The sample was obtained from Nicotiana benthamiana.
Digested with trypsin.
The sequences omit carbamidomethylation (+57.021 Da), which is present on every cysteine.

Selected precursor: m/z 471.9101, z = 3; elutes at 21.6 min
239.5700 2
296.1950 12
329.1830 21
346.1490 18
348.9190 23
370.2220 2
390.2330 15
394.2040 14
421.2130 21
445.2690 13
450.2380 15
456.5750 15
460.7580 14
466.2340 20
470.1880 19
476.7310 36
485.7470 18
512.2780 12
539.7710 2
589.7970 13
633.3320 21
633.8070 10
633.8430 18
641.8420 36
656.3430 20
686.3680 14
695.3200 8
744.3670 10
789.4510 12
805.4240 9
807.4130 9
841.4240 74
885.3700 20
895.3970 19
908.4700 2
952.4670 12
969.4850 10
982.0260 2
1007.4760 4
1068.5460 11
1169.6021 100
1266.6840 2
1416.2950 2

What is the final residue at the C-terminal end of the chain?
Lysine [K].

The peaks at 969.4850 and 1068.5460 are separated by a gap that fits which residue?
Subtraction gives 99.0610, which matches the residue mass of valine (V) (99.0684).

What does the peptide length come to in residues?
Residue count: 12.

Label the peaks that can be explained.
329.1830 [internal-TVQ] | 421.2130 [y7++] | 460.7580 [b8++] | 466.2340 [parent-NH3+++] | 476.7310 [y8-NH3++] | 633.3320 [y11-NH3++] | 641.8420 [y11++] | 695.3200 [internal-PHLMTD] | 744.3670 [y6] | 807.4130 [b7] | 841.4240 [y7] | 969.4850 [y8] | 1068.5460 [y9] | 1169.6021 [y10]

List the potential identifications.
MLTVQPHLMTDK
How sure: 99%
Other candidates: nothing close

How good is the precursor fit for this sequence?
Theory gives m/z 471.9125; the error is then -5.0 ppm.

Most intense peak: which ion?
m/z 1169.6021 is labelled y10, which refers to the last 10 residues (TVQPHLMTDK), charge 1+.

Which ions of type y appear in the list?
y6, y7, y8, y9, y10 and y11.